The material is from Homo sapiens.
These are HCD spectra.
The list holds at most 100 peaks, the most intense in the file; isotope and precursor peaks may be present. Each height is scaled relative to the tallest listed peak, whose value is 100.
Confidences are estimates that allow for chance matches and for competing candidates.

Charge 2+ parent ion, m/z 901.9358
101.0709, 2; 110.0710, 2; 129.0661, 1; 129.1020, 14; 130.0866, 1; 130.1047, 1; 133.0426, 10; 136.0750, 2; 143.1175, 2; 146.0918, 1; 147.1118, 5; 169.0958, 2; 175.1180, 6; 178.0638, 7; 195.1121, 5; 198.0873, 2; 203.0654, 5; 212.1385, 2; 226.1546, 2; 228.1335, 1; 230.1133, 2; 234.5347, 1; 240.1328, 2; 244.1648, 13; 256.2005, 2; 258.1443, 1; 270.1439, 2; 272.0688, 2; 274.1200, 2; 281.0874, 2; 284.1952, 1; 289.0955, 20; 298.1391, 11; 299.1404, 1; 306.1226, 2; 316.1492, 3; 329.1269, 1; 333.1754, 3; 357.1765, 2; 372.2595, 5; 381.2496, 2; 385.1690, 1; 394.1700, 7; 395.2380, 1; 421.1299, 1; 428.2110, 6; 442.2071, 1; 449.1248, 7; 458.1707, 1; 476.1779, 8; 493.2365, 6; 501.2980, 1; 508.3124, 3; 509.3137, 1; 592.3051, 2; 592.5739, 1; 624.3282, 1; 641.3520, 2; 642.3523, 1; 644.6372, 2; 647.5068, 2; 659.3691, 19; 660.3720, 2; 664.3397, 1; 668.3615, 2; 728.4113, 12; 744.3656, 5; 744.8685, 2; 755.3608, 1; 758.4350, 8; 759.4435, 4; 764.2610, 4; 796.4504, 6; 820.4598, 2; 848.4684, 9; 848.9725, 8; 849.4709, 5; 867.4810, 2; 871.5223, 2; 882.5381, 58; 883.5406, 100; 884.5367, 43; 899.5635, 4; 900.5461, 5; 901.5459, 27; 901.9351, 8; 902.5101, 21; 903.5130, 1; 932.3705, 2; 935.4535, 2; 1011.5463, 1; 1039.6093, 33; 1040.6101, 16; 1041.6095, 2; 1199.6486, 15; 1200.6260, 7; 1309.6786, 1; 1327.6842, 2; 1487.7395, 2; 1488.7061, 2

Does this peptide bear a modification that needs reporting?
Yes. The peptide carries the following: carbamidomethylation on C4 and carbamidomethylation on C6.

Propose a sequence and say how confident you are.
DSIC(cam)QC(cam)PALVGTEKPK (highly likely, 90%)

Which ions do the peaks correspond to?
1039.61 y10; 659.37 y6; 1040.61 y10+i; 1199.65 y11; 129.10 y1-H2O; 244.16 y2; 298.14 b3-H2O; 133.04 imm C(cam); 758.44 y7; 901.94 precursor^2; 476.18 b4; 449.12 int(C(cam)QC(cam)); 203.07 b2; 744.37 y13^2; 147.11 y1; 372.26 y3; 764.26 b6; 759.44 y7+i; 316.15 b3; 240.13 int(VGT-H2O); 226.15 y2-H2O; 1327.68 y12; 381.25 int(PALV); 744.87 y13^2+i; 660.37 y6+i; 871.52 y8; 1487.74 y13; 1041.61 y10+2i; 641.35 y6-H2O; 101.07 imm Q; 1309.68 y12-H2O; 284.20 int(ALV); 442.21 int(C(cam)PAL); 501.30 y4; 299.14 b3-H2O+i; 458.17 b4-H2O; 130.09 y1-NH3; 329.13 int(C(cam)PA); 130.10 y1-H2O+i; 258.14 int(VGT)

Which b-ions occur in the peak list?
b2, b3, b4 and b6.

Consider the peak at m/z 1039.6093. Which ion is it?
The signal at m/z 1039.6093 is annotated y10: the last 10 residues (PALVGTEKPK), charge 1+.

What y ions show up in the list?
y1, y2, y3, y4, y6, y7, y8, y10, y11, y12 and y13.

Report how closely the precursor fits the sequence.
The theoretical m/z is 901.9424, which gives an error of -7.3 ppm.